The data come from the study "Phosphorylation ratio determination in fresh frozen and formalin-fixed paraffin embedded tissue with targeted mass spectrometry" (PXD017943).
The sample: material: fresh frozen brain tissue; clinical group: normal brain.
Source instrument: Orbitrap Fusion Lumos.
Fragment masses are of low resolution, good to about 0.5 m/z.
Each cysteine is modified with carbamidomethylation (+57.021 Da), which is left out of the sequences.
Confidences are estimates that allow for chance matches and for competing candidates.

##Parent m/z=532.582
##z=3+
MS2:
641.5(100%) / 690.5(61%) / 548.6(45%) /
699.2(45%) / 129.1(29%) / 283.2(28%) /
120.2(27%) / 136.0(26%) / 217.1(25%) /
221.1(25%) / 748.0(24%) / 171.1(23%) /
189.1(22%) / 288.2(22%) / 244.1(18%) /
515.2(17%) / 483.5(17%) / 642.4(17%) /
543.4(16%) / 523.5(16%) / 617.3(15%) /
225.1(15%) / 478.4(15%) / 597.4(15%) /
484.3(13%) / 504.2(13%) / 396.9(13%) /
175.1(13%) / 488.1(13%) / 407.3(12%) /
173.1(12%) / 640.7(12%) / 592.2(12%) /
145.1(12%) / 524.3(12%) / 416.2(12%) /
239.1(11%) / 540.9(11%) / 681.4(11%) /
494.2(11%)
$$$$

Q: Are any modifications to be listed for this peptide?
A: Yes, list phosphorylation on S6.

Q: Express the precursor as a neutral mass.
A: 1594.724 Da [(m/z − 1.00728) × 3].

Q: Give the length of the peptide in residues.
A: It has 14 residues.

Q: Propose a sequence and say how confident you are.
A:
1. TDGEAS[+79.9663]PLKEAEIR: 0.99

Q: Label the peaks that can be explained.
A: 175.1 -> y1, 189.1 -> a2, 217.1 -> b2, 288.2 -> y2, 478.4 -> y8 2+, 488.1 -> y4, 548.6 -> y10-H3PO4 2+, 597.4 -> y10 2+, 617.3 -> y5, 641.5 -> y12-H3PO4 2+, 690.5 -> y12 2+, 699.2 -> y13-H3PO4 2+, 748.0 -> y13 2+

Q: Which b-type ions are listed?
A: b2.

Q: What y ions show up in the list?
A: y1, y2, y4, y5, y8, y10, y12 and y13.